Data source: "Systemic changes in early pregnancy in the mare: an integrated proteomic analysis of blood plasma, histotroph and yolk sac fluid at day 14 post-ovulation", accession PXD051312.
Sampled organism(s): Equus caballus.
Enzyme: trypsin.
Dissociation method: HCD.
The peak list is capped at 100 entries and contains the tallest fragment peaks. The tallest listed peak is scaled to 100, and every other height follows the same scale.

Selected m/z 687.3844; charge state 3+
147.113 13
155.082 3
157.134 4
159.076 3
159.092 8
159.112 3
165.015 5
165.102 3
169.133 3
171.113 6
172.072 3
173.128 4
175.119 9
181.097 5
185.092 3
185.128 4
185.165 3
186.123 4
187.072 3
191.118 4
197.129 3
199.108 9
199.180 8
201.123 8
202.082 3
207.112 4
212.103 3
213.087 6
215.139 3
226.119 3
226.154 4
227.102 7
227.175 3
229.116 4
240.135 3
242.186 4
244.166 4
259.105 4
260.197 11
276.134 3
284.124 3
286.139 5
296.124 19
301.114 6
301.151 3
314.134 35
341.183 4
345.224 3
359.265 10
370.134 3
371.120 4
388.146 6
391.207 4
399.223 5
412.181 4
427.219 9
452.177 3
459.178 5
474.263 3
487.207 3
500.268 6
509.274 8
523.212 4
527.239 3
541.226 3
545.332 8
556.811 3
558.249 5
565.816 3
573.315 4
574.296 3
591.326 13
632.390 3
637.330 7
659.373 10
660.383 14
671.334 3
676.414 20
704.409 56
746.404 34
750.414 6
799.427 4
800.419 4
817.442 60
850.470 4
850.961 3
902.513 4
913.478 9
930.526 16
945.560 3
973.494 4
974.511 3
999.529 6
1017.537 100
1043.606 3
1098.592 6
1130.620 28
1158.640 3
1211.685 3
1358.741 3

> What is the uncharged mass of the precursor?
It comes to 2059.131 Da, via (m/z − 1.00728) × 3.

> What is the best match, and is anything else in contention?
SFRVTIPTDLIASNGEVLK (confidence 0.99)

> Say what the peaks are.
147.113 -> y1+, 260.197 -> y2+, 359.265 -> y3+, 545.332 -> y5+, 659.373 -> y6+, 746.404 -> y7+, 817.442 -> y8+, 930.526 -> y9+, 1043.606 -> y10+, 1158.640 -> y11+, 391.207 -> b3+, 591.326 -> b5+, 704.409 -> b6+, 902.513 -> b8+, 1017.537 -> b9+, 509.274 -> b9++, 1130.620 -> b10+, 565.816 -> b10++, 242.186 -> y2-H2O+, 799.427 -> y8-H2O+, 800.419 -> y8-NH3+, 573.315 -> b5-H2O+, 574.296 -> b5-NH3+, 999.529 -> b9-H2O+, 500.268 -> b9-H2O++, 556.811 -> b10-H2O++, 207.112 -> a2+, 676.414 -> a6+, 157.134 -> internal-IA-CO, 159.076 -> internal-AS, 171.113 -> internal-PT-CO, 172.072 -> internal-NG, 173.128 -> internal-VT-CO, 181.097 -> internal-PT-H2O, 185.128 -> internal-IA, 187.072 -> internal-GE, 197.129 -> internal-TI-H2O, 199.108 -> internal-PT, 199.180 -> internal-LI-CO, 201.123 -> internal-VT, 202.082 -> internal-SN, 215.139 -> internal-TI, 227.175 -> internal-LI, 229.116 -> internal-DL, 259.105 -> internal-SNG, 286.139 -> internal-GEV, 296.124 -> internal-PTD-H2O, 301.114 -> internal-NGE, 314.134 -> internal-PTD, 388.146 -> internal-SNGE, 399.223 -> internal-GEVL, 427.219 -> internal-IPTD